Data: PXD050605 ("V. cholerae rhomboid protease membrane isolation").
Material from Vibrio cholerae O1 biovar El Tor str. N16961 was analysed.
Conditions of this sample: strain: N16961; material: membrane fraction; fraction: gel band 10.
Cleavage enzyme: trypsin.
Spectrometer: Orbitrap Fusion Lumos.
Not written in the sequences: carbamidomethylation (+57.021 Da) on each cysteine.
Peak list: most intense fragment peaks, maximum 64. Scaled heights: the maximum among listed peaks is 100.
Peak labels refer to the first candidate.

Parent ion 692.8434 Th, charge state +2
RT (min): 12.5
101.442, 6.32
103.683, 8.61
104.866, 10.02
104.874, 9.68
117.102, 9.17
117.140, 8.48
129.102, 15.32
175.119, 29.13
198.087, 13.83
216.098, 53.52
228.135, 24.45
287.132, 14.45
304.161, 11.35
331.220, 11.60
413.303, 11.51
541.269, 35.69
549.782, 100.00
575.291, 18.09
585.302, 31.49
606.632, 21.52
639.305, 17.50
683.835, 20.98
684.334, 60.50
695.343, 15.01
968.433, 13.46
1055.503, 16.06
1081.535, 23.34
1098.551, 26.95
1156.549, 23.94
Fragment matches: 175.119: y1 | 198.087: b2-H2O | 216.098: b2 | 287.132: b3 | 331.220: y2 | 541.269: y9-NH3 2+ | 549.782: y9 2+ | 575.291: y4 | 585.302: y10 2+ | 683.835: precursor-H2O 2+ | 684.334: precursor-NH3 2+ | 1081.535: y9-NH3 | 1098.551: y9
Putative peptide: NTAPPITDDERR - 90%
Monoisotopic mass: 1383.6743 Da
Intensity explained: 66%
Backbone bonds with an ion: 5 of 11
Source protein: Flagellar motor switch protein FliN (VC_2125, Q9KQ76)
Location: 43-54
Species: Vibrio cholerae
Observed mass: 1383.672 Da